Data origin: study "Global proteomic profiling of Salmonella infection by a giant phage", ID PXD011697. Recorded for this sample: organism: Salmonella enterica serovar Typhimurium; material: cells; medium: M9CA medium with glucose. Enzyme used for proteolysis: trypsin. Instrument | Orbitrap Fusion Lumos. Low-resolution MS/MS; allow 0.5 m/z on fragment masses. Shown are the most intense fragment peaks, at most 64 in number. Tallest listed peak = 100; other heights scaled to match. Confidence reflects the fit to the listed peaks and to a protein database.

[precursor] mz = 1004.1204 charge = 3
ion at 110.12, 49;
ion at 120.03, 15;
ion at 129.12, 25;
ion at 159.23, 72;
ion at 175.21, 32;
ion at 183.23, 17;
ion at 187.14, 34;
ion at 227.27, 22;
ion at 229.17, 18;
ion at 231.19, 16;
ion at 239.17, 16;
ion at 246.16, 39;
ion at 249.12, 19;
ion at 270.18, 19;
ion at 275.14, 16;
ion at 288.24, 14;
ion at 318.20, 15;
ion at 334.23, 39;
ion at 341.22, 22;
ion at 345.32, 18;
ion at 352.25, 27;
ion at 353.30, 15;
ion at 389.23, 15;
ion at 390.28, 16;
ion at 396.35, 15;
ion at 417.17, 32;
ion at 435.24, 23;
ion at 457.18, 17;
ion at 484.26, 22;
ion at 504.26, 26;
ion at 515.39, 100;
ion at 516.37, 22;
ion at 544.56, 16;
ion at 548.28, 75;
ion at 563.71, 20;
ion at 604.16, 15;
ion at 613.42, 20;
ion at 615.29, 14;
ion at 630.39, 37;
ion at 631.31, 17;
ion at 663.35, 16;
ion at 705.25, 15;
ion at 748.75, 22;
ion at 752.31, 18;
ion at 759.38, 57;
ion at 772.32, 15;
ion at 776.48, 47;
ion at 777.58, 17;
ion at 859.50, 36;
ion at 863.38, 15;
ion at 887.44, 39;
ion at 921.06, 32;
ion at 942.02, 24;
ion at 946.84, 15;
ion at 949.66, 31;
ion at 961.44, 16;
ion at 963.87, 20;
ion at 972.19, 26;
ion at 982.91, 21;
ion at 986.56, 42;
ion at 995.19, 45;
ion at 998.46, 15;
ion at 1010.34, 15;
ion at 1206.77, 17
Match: SVM(ox)TFGISHHTDDTGSDTW(diox)KEDGLVAR
P(correct): 85%
Close rivals: none
Mods: oxidation on M3 and dioxidation on W19 | Molecular formula: C126H192N36O48S | Calculated mass: 3009.3410 Da | Explained intensity: 45% | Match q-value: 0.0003 | Stretches of unproven order: S1-V2, F5-I7, S8-H10, T11-W19, G23-L24
Peak identities:
ion at 110.12, 49 "immonium H";
ion at 120.03, 15 "immonium F";
ion at 129.12, 25 "?";
ion at 159.23, 72 "a2";
ion at 175.21, 32 "y1";
ion at 183.23, 17 "?";
ion at 187.14, 34 "b2";
ion at 227.27, 22 "?";
ion at 229.17, 18 "y2-NH3";
ion at 231.19, 16 "?";
ion at 239.17, 16 "?";
ion at 246.16, 39 "y2";
ion at 249.12, 19 "?";
ion at 270.18, 19 "?";
ion at 275.14, 16 "?";
ion at 288.24, 14 "?";
ion at 318.20, 15 "?";
ion at 334.23, 39 "b3";
ion at 341.22, 22 "?";
ion at 345.32, 18 "y3";
ion at 352.25, 27 "?";
ion at 353.30, 15 "?";
ion at 389.23, 15 "?";
ion at 390.28, 16 "?";
ion at 396.35, 15 "?";
ion at 417.17, 32 "b4-H2O";
ion at 435.24, 23 "b4";
ion at 457.18, 17 "?";
ion at 484.26, 22 "?";
ion at 504.26, 26 "?";
ion at 515.39, 100 "y5";
ion at 516.37, 22 "y5 M+1";
ion at 544.56, 16 "?";
ion at 548.28, 75 "?";
ion at 563.71, 20 "?";
ion at 604.16, 15 "?";
ion at 613.42, 20 "?";
ion at 615.29, 14 "?";
ion at 630.39, 37 "y6";
ion at 631.31, 17 "y6 M+1";
ion at 663.35, 16 "?";
ion at 705.25, 15 "?";
ion at 748.75, 22 "?";
ion at 752.31, 18 "b7";
ion at 759.38, 57 "y7";
ion at 772.32, 15 "?";
ion at 776.48, 47 "?";
ion at 777.58, 17 "?";
ion at 859.50, 36 "y23³⁺";
ion at 863.38, 15 "?";
ion at 887.44, 39 "y8";
ion at 921.06, 32 "?";
ion at 942.02, 24 "?";
ion at 946.84, 15 "?";
ion at 949.66, 31 "y17²⁺";
ion at 961.44, 16 "?";
ion at 963.87, 20 "?";
ion at 972.19, 26 "?";
ion at 982.91, 21 "?";
ion at 986.56, 42 "?";
ion at 995.19, 45 "?";
ion at 998.46, 15 "p-H2O³⁺";
ion at 1010.34, 15 "?";
ion at 1206.77, 17 "y10 or y22-NH3²⁺"